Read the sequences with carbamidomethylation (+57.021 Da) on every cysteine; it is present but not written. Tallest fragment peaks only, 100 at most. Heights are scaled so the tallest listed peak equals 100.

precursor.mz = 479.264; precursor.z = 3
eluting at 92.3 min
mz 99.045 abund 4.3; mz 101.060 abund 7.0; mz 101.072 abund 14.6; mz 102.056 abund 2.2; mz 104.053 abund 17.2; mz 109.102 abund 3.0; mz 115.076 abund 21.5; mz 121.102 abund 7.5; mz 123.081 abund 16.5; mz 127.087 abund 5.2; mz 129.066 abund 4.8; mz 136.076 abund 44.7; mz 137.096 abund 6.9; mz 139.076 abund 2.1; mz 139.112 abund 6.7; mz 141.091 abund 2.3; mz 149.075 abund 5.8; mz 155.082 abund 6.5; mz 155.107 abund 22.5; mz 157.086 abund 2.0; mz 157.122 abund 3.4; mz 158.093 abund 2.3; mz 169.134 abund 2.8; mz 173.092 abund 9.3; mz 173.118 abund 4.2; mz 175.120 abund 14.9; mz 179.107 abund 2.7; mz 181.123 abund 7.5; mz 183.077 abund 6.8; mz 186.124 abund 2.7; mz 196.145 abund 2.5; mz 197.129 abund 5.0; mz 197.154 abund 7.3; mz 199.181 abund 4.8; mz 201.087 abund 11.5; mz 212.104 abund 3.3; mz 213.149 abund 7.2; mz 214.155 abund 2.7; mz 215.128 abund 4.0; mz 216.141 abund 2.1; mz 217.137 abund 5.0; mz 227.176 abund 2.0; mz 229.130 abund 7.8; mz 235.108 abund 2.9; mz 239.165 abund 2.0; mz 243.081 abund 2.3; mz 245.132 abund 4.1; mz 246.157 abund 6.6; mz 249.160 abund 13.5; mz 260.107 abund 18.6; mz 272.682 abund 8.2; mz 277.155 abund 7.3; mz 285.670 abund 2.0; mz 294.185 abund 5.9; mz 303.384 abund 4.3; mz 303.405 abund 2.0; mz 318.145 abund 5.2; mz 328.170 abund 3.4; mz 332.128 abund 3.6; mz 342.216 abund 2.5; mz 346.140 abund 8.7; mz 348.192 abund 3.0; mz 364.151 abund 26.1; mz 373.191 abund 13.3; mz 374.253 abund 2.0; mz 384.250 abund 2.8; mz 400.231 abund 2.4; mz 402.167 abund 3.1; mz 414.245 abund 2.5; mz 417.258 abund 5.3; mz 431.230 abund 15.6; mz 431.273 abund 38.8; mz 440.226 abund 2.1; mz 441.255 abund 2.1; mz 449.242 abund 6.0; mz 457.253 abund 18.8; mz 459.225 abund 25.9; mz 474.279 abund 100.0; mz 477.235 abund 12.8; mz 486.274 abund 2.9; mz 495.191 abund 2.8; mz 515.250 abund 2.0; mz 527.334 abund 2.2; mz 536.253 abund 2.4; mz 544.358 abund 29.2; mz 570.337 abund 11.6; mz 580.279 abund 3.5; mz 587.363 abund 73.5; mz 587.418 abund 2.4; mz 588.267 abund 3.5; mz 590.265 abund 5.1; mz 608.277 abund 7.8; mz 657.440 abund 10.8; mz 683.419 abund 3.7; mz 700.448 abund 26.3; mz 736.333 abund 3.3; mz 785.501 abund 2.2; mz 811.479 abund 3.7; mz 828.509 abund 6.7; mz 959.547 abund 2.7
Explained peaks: 474.279 [y4]; 587.363 [y5]; 136.076 [Y immonium]; 700.448 [y6]; 364.151 [b3]; 459.225 [b4-H2O]; 457.253 [y4-NH3]; 260.107 [internal MQ]; 104.053 [M immonium]; 175.120 [y1]; 101.072 [Q immonium]; 249.160 [internal YI-CO]; 373.191 [internal IMQ]; 477.235 [b4]; 570.337 [y5-NH3]; 201.087 [b2]; 173.092 [a2]; 346.140 [b3-H2O]; 608.277 [b5]; 229.130 [y2-NH3]; 277.155 [internal YI]; 183.077 [b2-H2O]; 828.509 [y7]; 246.157 [y2]; 449.242 [a4]; 294.185 [y5++]; 417.258 [y3]; 590.265 [b5-H2O]; 217.137 [internal IM-CO]; 199.181 [internal IL-CO]; 245.132 [internal IM]; 811.479 [y7-NH3]; 683.419 [y6-NH3]; 580.279 [a5]; 736.333 [b6]; 348.192 [internal AYI]; 235.108 [internal AY]; 486.274 [internal IMQI]; 959.547 [y8]; 342.216 [y6-NH3++]; 536.253 [internal YIMQ]; 400.231 [y3-NH3]; 158.093 [y1-NH3]; 102.056 [a1]; 227.176 [internal IL]; 285.670 [y5-NH3++]
Likeliest peptide: EAYIMQILGK(+43.01)AR
Chance of being right: 0.90
PTMs: carbamylation on K10
Calculated mass: 1434.7653 Da
Intensity explained: 63%
Cleavages seen: 10 of 11
Observed mass: 1434.770 Da
Residues the ladder does not order: E1-A2

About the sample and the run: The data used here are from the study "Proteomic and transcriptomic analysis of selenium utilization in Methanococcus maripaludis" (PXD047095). The sample derives from Methanococcus maripaludis. Conditions of this sample: strain: JJ (DSM 2067); genome: CP026606; material: cells; medium: McSe medium. enzyme=trypsin. The peptide ions were fragmented by HCD; the mass spectrometer was Q Exactive.